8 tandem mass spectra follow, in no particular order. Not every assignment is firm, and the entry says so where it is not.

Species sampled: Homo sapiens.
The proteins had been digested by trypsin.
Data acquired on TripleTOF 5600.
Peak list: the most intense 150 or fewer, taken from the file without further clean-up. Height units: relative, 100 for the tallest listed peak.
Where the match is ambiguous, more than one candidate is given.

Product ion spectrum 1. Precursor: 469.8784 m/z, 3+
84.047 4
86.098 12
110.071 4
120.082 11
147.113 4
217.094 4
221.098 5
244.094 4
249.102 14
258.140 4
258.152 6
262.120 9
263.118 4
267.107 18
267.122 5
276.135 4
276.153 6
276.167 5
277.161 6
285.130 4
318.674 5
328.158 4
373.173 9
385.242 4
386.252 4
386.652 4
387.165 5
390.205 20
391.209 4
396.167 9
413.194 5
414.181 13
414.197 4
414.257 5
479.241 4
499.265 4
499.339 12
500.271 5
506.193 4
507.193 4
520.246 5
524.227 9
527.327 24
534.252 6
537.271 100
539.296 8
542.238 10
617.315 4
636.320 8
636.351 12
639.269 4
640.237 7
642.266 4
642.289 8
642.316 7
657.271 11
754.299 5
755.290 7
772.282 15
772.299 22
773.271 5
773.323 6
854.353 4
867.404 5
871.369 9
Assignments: 537.27 (y4) | 390.21 (y3) | 267.11 (b2) | 772.28 (b6) | 249.10 (b2-H2O) | 414.18 (b3) | 636.35 (y5) | 120.08 (F immonium) | 657.27 (b5) | 542.24 (b4) | 373.17 (y3-NH3) | 871.37 (b7) | 524.23 (b4-H2O) | 396.17 (b3-H2O) | 262.12 (FN internal) | 640.24 (b5-NH3) | 276.15 (y2) | 413.19 (HFQ internal) | 318.67 (y5 2+) | 754.30 (b6-H2O) | 520.25 (y4-NH3) | 506.19 (FQDD internal) | 244.09 (QD internal) | 147.11 (y1) | 110.07 (H immonium) | 276.14 (FQ internal) | 639.27 (b5-H2O) | 258.14 (y2-H2O) | 386.65 (b6 2+) | 854.35 (b7-NH3) | 391.21 (y3 isotope)
Rank 1: EHFQDDVFNEK, probability 99%

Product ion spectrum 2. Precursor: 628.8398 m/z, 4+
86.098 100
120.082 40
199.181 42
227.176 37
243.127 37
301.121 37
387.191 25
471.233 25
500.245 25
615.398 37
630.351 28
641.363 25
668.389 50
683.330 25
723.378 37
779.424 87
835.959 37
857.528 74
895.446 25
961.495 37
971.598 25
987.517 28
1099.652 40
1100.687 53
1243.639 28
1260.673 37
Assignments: 86.10 (L/I immonium) | 779.42 (y13 2+) | 857.53 (y7) | 1099.65 (y9) | 615.40 (y5) | 835.96 (y14 2+) | 471.23 (GQWV internal)
Rank 1: NGQWVGTVLLNAC[+57.0215]EIIERPSKK, probability 60%

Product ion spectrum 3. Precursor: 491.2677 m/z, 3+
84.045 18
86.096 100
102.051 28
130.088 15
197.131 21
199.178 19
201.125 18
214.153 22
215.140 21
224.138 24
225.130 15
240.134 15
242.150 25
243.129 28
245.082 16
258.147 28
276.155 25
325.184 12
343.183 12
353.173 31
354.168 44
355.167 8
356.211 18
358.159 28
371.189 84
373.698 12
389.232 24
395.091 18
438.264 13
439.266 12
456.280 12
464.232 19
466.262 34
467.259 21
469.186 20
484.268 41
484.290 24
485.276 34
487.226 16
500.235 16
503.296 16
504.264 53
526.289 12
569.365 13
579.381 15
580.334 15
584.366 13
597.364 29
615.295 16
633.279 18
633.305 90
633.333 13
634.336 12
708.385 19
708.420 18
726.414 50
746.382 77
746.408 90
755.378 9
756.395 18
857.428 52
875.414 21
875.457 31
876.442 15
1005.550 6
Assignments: 86.10 (L/I immonium) | 633.31 (y5) | 371.19 (b3) | 746.38 (y6) | 504.26 (y4) | 857.43 (y7-H2O) | 726.41 (b6) | 354.17 (b3-NH3) | 484.27 (b4) | 466.26 (b4-H2O) | 353.17 (b3-H2O) | 597.36 (b5) | 258.15 (y2-H2O) | 358.16 (LED internal) | 276.16 (y2) | 242.15 (b2) | 224.14 (b2-H2O) | 389.23 (y3) | 214.15 (a2) | 467.26 (b4-NH3) | 875.41 (y7) | 708.39 (b6-H2O) | 84.05 (E-H2O immonium) | 615.30 (y5-H2O) | 580.33 (b5-NH3) | 130.09 (y1-NH3) | 569.37 (a5) | 373.70 (y6 2+) | 456.28 (a4)
Rank 1: QIEILELEDLEK, probability 99%

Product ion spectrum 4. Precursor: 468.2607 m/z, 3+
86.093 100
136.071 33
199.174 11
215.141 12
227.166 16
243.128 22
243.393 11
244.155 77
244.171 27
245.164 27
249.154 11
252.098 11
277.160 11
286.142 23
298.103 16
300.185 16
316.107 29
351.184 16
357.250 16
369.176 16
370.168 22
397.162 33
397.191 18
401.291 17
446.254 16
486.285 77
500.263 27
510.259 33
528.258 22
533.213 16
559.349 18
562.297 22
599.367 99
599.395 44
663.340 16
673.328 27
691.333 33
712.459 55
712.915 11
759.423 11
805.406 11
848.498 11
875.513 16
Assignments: 86.09 (L/I immonium) | 599.37 (y5) | 486.29 (y4) | 712.46 (y6) | 510.26 (b5-H2O) | 397.16 (b4-H2O) | 691.33 (b6) | 316.11 (b3) | 500.26 (a5) | 528.26 (b5) | 875.51 (y7) | 298.10 (b3-H2O) | 300.19 (y5 2+) | 357.25 (y3)
Rank 1: EDAVLYLLEIPK, probability 90%

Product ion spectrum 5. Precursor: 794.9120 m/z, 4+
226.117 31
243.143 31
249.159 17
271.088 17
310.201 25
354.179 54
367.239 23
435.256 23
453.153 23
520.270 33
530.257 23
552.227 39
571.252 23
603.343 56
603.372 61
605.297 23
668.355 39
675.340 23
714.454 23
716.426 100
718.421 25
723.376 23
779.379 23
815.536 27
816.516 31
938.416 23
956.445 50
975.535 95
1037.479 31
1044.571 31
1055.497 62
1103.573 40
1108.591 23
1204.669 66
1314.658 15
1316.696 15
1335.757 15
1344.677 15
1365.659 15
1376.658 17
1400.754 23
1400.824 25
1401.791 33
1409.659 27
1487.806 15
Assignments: 716.43 (y6) | 975.54 (y8) | 1055.50 (b8) | 603.34 (y5) | 354.18 (PQQ internal) | 1103.57 (y9) | 1037.48 (b8-H2O) | 1400.75 (y12) | 938.42 (b7-H2O) | 1487.81 (y13)
Rank 1: QLYC[+57.0215]YEVVPQQPALSPVTQC[+57.0215]VLESVLR, probability 90%

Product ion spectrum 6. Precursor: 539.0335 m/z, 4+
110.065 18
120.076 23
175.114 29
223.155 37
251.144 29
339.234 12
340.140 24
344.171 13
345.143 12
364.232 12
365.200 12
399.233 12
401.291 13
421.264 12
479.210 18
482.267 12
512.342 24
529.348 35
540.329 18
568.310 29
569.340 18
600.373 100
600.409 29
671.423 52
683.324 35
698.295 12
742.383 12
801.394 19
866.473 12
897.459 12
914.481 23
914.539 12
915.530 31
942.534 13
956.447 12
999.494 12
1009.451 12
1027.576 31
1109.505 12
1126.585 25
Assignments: 600.37 (y5) | 671.42 (y6) | 223.16 (a2) | 529.35 (y4) | 1027.58 (y9) | 401.29 (y3) | 956.45 (b9) | 421.26 (b4) | 345.14 (TGDA internal) | 364.23 (b3)
Rank 1: HILGFDTGDAVLNEAAQILR, probability 90%

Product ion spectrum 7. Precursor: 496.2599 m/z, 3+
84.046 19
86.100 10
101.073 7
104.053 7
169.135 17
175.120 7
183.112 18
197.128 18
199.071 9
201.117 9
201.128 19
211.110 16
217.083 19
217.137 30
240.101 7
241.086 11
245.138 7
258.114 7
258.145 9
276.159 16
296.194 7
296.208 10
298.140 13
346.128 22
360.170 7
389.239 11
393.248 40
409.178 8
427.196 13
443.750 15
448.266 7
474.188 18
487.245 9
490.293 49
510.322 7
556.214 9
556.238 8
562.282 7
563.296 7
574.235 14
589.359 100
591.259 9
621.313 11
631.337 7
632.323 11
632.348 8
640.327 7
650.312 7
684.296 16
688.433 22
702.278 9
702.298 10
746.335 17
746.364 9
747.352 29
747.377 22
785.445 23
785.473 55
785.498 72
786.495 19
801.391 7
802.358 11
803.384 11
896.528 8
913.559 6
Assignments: 589.36 (y5) | 785.47 (y7) | 490.29 (y4) | 393.25 (y7 2+) | 346.13 (SEE internal) | 688.43 (y6) | 201.13 (a2) | 84.05 (E-H2O immonium) | 474.19 (SEEQ internal) | 211.11 (b2-H2O) | 684.30 (b6-H2O) | 276.16 (y2) | 574.24 (b5) | 298.14 (b3-H2O) | 621.31 (y11-NH3 2+) | 389.24 (y3) | 702.30 (b6) | 556.21 (b5-H2O) | 258.15 (y2-H2O) | 896.53 (y8-NH3) | 101.07 (Q immonium) | 448.27 (y8-H2O 2+) | 913.56 (y8)
Rank 1: EVSEEQPVVTLEK, probability 99%

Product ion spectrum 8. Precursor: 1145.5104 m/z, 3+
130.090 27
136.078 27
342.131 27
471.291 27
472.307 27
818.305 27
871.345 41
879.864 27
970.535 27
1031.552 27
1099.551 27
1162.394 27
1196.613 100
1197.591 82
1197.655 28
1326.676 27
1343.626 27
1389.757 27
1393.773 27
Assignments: 1196.61 (y11) | 871.35 (b9-H2O) | 136.08 (Y immonium) | 342.13 (PED internal) | 471.29 (y4) | 818.31 (b8) | 1099.55 (y10)
Rank 1: VQTDDGSDAGWEEYFDYIFPEDAANQPNLK, probability 60%